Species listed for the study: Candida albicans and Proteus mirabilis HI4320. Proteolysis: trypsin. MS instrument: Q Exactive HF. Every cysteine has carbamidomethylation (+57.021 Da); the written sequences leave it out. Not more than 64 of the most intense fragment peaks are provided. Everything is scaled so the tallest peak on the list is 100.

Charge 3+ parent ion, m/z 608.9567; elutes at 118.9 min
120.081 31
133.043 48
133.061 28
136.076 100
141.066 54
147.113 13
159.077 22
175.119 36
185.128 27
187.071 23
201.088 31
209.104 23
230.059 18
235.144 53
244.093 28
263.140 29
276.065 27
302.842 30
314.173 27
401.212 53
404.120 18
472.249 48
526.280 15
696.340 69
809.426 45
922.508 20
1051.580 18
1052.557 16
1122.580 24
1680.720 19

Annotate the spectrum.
[(175.119, "y1"), (401.212, "y3"), (472.249, "y4"), (696.340, "y6"), (809.426, "y7"), (922.508, "y8"), (526.280, "y9^2+"), (1122.580, "y10"), (187.071, "b2"), (159.077, "a2"), (314.173, "internal LAE"), (404.120, "internal CDQ"), (133.043, "Imm-C(cam)")]

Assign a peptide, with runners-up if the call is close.
ADCDQLAELLSHAPER
Confidence: confident

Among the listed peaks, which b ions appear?
b2.